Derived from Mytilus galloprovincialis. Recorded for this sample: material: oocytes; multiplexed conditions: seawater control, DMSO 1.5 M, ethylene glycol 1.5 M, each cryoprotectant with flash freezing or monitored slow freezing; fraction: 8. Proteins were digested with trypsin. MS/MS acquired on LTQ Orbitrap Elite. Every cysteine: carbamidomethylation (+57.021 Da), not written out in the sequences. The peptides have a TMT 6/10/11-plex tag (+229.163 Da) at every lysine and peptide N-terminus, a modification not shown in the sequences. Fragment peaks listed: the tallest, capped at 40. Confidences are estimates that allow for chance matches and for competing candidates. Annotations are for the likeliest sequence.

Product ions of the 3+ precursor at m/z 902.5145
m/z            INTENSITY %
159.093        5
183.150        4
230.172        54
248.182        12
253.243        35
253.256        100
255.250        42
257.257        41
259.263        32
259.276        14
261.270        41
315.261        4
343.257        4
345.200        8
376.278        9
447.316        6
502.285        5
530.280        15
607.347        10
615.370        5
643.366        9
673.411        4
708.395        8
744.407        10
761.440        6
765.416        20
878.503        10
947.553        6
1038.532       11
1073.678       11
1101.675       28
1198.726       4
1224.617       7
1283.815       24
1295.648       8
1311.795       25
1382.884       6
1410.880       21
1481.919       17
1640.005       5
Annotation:
y1 +K 376.28
y2 +A 447.32
y3 +C 607.35
y4 +T 708.40
y5 +G 765.42
y6 +I 878.50
y7 +C 1038.53
y8 +W 1224.62
y9 +A 1295.65
b1 +D 345.20
b3 +GQ 530.28
b4 +I 643.37
b5 +T 744.41
b6 +K 1101.68
b7 +P 1198.73
b9 +IV 1410.88
b10 +A 1481.92
a3 502.29
a4 615.37
a6 1073.68
a9 1382.88
imm W 159.09
cleaved tag 230.17
Peptide call: DGQITKPIVAWCIGTCAK 99%
Precursor error: +7.5 ppm
Explained intensity: 42%
Backbone bonds with an ion: 15 of 17
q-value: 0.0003
Source protein: ATP-citrate synthase (MGAL_10B008351, A0A8B6DV70)
Protein's organism: Mytilus galloprovincialis
Precursor neutral mass: 2704.522 Da
Order not shown by the fragments: G2-Q3, I8-V9